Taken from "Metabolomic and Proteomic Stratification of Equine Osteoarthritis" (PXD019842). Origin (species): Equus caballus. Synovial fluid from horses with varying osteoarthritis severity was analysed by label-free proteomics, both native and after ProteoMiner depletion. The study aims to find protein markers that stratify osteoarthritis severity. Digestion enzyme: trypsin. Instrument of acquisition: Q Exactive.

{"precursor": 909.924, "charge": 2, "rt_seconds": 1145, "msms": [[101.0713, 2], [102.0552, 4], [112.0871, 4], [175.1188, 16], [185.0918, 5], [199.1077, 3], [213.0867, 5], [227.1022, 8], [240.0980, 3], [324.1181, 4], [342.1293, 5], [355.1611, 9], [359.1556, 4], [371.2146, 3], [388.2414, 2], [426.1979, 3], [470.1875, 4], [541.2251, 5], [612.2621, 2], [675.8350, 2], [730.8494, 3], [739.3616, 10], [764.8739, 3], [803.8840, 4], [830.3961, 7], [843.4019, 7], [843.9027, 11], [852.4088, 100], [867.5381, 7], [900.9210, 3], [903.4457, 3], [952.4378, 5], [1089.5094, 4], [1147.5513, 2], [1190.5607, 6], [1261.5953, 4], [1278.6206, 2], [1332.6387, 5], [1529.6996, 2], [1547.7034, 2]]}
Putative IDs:
1. DPEQAATGEC[Carbamidomethyl]TATVGRR [confident, 99%]
Molecular formula: C71H119N25O29S
Theoretical neutral mass: 1817.8326 Da
Matched intensity: 88%
Protein: Thiol proteinase inhibitor (KNG1, A0A5F5PUE2)
Residues: 97-113
Species: Equus caballus
Neutral mass: 1817.833 Da
Fragment annotation: 101.0713: Q immonium | 102.0552: E immonium | 112.0871: R-NH3 immonium | 175.1188: y1 | 185.0918: a2 | 199.1077: int PE-CO | 213.0867: b2 | 227.1022: int PE | 324.1181: b3-H2O | 342.1293: b3 | 355.1611: int PEQ | 359.1556: int ATGE | 371.2146: y3-NH3 | 388.2414: y3 | 426.1979: int PEQA | 470.1875: b4 | 541.2251: b5 | 612.2621: b6 | 730.8494: y14-NH3++ | 739.3616: y14++ | 803.8840: y15++ | 843.4019: y16-H2O++ | 843.9027: y16-NH3++ | 852.4088: y16++ | 900.9210: precursor-H2O++ | 903.4457: y8-NH3 | 1089.5094: y10-NH3 | 1190.5607: y11-NH3 | 1261.5953: y12-NH3 | 1278.6206: y12 | 1332.6387: y13-NH3